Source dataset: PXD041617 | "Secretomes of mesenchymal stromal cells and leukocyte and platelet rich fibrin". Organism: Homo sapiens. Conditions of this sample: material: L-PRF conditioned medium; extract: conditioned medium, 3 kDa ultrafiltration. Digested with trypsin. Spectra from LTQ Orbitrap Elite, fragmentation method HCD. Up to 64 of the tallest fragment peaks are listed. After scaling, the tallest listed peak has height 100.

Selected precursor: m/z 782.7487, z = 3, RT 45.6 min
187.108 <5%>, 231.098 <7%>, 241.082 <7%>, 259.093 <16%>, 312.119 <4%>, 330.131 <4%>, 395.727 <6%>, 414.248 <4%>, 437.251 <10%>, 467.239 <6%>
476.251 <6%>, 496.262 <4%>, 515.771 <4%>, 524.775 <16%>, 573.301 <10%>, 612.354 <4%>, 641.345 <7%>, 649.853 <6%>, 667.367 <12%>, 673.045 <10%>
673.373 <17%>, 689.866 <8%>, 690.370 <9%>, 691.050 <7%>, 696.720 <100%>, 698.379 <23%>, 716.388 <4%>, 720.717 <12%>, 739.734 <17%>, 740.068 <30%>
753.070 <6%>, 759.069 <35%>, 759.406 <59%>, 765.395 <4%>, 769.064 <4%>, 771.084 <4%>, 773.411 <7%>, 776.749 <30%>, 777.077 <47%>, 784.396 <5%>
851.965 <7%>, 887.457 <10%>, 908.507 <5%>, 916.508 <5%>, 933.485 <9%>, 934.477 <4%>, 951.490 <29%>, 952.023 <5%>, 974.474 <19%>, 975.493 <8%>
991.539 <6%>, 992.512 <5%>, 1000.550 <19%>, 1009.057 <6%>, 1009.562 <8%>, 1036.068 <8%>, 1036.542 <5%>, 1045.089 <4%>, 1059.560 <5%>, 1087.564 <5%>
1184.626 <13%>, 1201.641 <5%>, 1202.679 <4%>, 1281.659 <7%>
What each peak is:
y21+++: 696.720
p-NH3+++: 777.077
p-H2O+++: 776.749
y22+++ 13C: 740.068
b9: 951.490
y14++: 698.379
y20-NH3++: 1000.550
y10-NH3: 974.474
y20+++ 13C: 673.373
y22+++: 739.734
b2: 259.093
b10++: 524.775
y12-NH3: 1184.626
y9-NH3: 887.457
y20+++: 673.045
b11++: 573.301
y14-NH3++ 13C: 690.370
b9-H2O: 933.485
y21-NH3++: 1036.068
y14-NH3++: 689.866
y20++ 13C: 1009.562
y13-NH3++: 641.345
y17-NH3++: 851.965
a2: 231.098
y13-NH3: 1281.659
y7-NH3: 773.411
b2-H2O: 241.082
y13++: 649.853
b9++: 476.251
y20++: 1009.057
b9-H2O++: 467.239
y2: 187.108
y11-NH3: 1087.564
y18-NH3++: 908.507
y19-NH3++: 952.023
y12: 1201.641
b7-H2O: 765.395
b3: 330.131
b3-H2O: 312.119
y4: 414.248
y6-NH3: 716.388
b10-H2O++: 515.771
y10++: 496.262
Likeliest peptide: EEAPSLRPAPPPISGGGYRARPA
Confidence: strong, 90%
PTMs: none
Chemical formula: C103H164N32O31
Calculated monoisotopic mass: 2345.2240 Da
Intensity explained: 73%
Bonds covered: 9 of 22
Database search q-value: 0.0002
Protein match: Fibrinogen beta chain (FGB, P02675)
Location: 54-76
Protein's organism: Homo sapiens
Precursor neutral mass: 2345.224 Da